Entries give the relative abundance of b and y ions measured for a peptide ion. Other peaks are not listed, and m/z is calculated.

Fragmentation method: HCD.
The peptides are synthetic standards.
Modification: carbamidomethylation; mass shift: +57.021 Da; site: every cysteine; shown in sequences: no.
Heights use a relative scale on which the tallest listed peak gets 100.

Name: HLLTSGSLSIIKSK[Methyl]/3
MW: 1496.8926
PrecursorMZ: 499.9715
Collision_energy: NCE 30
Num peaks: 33
161.128 2 y1
245.173 3 y4^2+
248.160 8 y2
251.150 34 b2
301.715 8 y5^2+
345.231 25 y6^2+
348.687 7 b7^2+
364.234 8 b3
376.255 23 y3
401.773 10 y7^2+
405.229 2 b8^2+
445.289 4 y8^2+
448.745 7 b9^2+
465.282 6 b4
473.800 4 y9^2+
489.340 62 y4
517.316 8 y10^2+
552.314 4 b5
567.840 13 y11^2+
602.424 37 y5
609.336 20 b6
624.382 21 y12^2+
680.924 9 y13^2+
689.456 100 y6
696.367 55 b7
802.540 12 y7
809.452 9 b8
889.572 3 y8
896.484 9 b9
946.593 5 y9
1009.568 2 b10
1033.625 11 y10
1134.673 4 y11

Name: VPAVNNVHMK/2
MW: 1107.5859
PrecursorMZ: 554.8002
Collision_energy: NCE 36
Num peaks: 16
147.113 32 y1
197.128 34 b2
268.166 33 b3
278.153 34 y2
415.212 65 y3
416.227 13 b8^2+
421.221 7 y7^2+
456.740 6 y8^2+
505.266 100 y9^2+
514.281 13 y4
595.320 17 b6
628.324 16 y5
742.366 68 y6
841.435 83 y7
912.472 99 y8
1009.525 28 y9

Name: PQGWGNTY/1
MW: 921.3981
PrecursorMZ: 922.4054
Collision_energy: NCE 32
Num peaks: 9
182.081 7 y1
226.119 100 b2
283.140 95 b3
397.172 8 y3
469.219 54 b4
526.241 33 b5
640.273 45 y5
697.294 13 y6
741.331 19 b7

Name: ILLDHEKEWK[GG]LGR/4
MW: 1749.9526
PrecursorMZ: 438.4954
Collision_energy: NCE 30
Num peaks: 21
175.119 7 y1
227.175 19 b2
232.140 22 y2
294.185 1 y4^2+
345.224 46 y3
387.224 7 y5^2+
432.898 43 y9^3+
471.241 36 y10^3+
507.280 3 b11^3+
508.935 81 y11^3+
515.793 12 y7^2+
546.630 100 y12^3+
580.315 17 y8^2+
587.362 20 y4
648.844 47 y9^2+
706.357 69 y10^2+
762.900 20 y11^2+
773.442 14 y5
902.484 11 y6
1030.579 8 y7
1159.622 5 y8

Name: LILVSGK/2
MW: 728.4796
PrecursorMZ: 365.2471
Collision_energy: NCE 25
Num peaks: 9
147.113 3 y1
204.134 7 y2
227.175 27 b2
252.163 1 y5^2+
291.166 38 y3
340.259 2 b3
390.235 18 y4
503.319 100 y5
616.403 13 y6

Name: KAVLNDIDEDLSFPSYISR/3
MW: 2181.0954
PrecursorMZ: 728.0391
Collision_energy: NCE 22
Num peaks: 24
262.151 2 y2
299.208 2 b3
361.695 33 y6^2+
375.235 2 y3
412.292 2 b4
435.229 11 y7^2+
535.287 2 y9^2+
538.298 2 y4
557.275 12 b10^2+
613.817 4 b11^2+
625.330 6 y5
641.362 1 b6
657.322 11 y11^2+
722.383 100 y6
730.867 1 b13^2+
754.446 3 b7
869.452 21 y7
956.484 25 y8
998.515 3 b9
1069.568 2 y9
1113.542 22 b10
1226.626 5 b11
1313.637 9 y11
1460.727 6 b13

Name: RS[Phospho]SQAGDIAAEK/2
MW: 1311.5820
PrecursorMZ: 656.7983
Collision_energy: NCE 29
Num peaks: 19
147.113 87 y1
276.155 63 y2
347.193 54 y3
411.139 10 b3
418.230 47 y4
448.187 26 b8^2+
483.706 33 b9^2+
519.224 8 b10^2+
531.314 90 y5
610.234 23 b5
646.341 12 y6
703.362 23 y7
774.399 16 y8
782.283 100 b7
895.367 58 b8
902.458 25 y9
966.404 78 b9
1037.441 72 b10
1166.484 56 b11

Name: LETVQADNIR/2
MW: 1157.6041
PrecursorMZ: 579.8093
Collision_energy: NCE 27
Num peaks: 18
175.119 6 y1
243.134 66 b2
288.203 3 y2
344.182 33 b3
358.688 13 y6^2+
402.246 9 y3
408.222 6 y7^2+
443.250 6 b4
458.746 11 y8^2+
517.273 18 y4
523.267 3 y9^2+
571.309 21 b5
588.310 55 y5
642.346 2 b6
716.369 100 y6
815.437 29 y7
916.485 70 y8
1045.527 7 y9

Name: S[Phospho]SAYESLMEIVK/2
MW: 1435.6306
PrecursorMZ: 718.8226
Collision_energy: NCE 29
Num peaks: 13
147.113 16 y1
246.181 7 y2
255.038 9 b2
326.075 27 b3
359.265 8 y3
488.308 5 y4
556.289 8 y9^2+
619.348 11 y5
732.432 11 y6
819.464 45 y7
948.507 55 y8
1111.570 100 y9
1182.608 8 y10